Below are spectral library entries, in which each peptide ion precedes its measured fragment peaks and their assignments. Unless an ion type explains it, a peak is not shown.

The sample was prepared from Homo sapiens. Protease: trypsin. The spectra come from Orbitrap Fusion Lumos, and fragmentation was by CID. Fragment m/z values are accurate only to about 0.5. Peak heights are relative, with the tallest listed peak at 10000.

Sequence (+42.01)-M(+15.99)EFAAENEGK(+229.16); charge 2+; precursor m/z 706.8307
319.04;1637 = b2,
376.22;2311 = y1,
433.33;9910 = y2,
466.27;4390 = b3,
467.16;585 = b3 M+1,
537.22;6288 = b4,
538.39;668 = b4 M+1,
562.29;1611 = y3,
608.25;8438 = b5,
612.41;4312 = y9^2,
658.32;1541 = y4-18,
676.50;7321 = y4,
677.52;1562 = y4 M+1,
697.96;5324 = prec-18^2,
737.28;5883 = b6,
788.48;2329 = y5-17,
805.47;7177 = y5,
859.48;1294 = y6-17,
876.41;7874 = y6,
930.40;1161 = y7-17,
947.51;4492 = y7,
980.40;10000 = b8,
981.43;826 = b8 M+1,
1037.41;1098 = b9,
1094.70;1224 = y8,
1223.58;741 = y9
ID confidence: near certain